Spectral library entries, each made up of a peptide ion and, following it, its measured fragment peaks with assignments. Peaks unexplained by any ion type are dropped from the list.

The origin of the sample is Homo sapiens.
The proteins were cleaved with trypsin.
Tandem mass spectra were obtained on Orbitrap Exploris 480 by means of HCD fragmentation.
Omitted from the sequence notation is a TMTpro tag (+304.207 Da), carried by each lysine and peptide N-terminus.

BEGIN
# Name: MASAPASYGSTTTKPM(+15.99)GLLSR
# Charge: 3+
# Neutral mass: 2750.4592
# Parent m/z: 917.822
m/e|Rel. Int.|Annotation
136.08|0.228|imm. Y
169.10|0.148|int. AP
175.12|0.360|y1
238.12|0.143|int. SAP-H2O
245.12|0.088|y2-NH3
256.13|0.140|int. SAP
262.15|0.081|y2
305.21|0.455|whole tag
408.26|0.206|a1
436.25|0.492|b1
507.29|0.345|b2
545.34|0.179|y5
576.31|0.111|b3-H2O
594.32|0.609|b3
637.37|0.198|a4
647.35|0.196|b4-H2O
665.36|1.000|b4
725.43|0.780|y7-CH4SO
789.43|0.126|y7
833.45|0.170|b6
896.49|0.192|parent-CH4SO+++
902.47|0.101|b7-H2O
920.48|0.153|b7
1157.74|0.084|y8-CH4SO
1258.78|0.103|y9-CH4SO
1359.83|0.122|y10-CH4SO
1604.93|0.182|y13-CH4SO
1767.99|0.086|y14-CH4SO
2023.11|0.235|y17-CH4SO
END
Probability correct: 99%

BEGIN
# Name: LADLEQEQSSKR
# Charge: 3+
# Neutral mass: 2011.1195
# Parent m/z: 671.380
m/e|Rel. Int.|Annotation
175.12|0.809|y1
305.21|0.886|whole tag
390.30|0.325|a1
418.30|0.497|b1
489.34|0.222|b2
604.36|1.000|b3
704.89|0.347|y9++
717.45|0.357|b4
846.49|0.386|b5
1038.59|0.203|y6
1166.65|0.230|y7
1295.69|0.235|y8
1594.84|0.272|y11
END
Probability correct: 99%